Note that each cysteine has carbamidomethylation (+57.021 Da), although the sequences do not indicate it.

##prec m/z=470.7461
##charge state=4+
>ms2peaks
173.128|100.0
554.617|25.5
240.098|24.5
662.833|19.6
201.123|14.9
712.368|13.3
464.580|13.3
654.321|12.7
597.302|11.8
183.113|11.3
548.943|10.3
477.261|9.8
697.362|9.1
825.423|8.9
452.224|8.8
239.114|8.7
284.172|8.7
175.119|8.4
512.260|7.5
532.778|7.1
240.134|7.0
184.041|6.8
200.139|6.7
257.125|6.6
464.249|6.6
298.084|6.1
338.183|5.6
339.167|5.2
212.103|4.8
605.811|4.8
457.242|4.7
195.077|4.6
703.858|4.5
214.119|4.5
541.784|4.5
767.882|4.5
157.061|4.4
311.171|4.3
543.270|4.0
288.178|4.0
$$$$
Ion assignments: {"173.13": "a2", "183.11": "b2-H2O", "201.12": "b2", "214.12": "int. VN", "257.13": "int. QQ", "284.17": "y2", "311.17": "b3-H2O", "457.24": "b4", "477.26": "y7 2+", "532.78": "y8-H2O 2+", "541.78": "y8 2+", "597.30": "y9-NH3 2+", "605.81": "y9 2+", "654.32": "y10-NH3 2+", "662.83": "y10 2+", "697.36": "y5", "703.86": "y11-NH3 2+", "712.37": "y11 2+", "767.88": "y12-NH3 2+", "825.42": "y6"}
Best match: TVQQVNQEKQEK[+27.9949]QHK, 0.85; other, 0.15
Mass error: +0.3 ppm; Protein match: DNA repair protein RAD50 (RAD50, Q92878); Taxon: Homo sapiens; Order not fixed by the main ion series: T1-V2, E11-Q13, H14-K15

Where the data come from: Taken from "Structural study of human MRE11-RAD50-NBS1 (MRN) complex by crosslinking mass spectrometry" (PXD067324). The sample was prepared from Homo sapiens. Conditions of this sample: material: purified recombinant MRN complex with ATM and DNA; strain: Expi293F (expression host); treatment: BS3 crosslinking with 80 bp dsDNA, ATP and ATM; extract: in-gel trypsin digest. Peptides were produced with trypsin as the protease. Acquired on Orbitrap Exploris 480. Note that fragments of known charge are reported as if singly charged.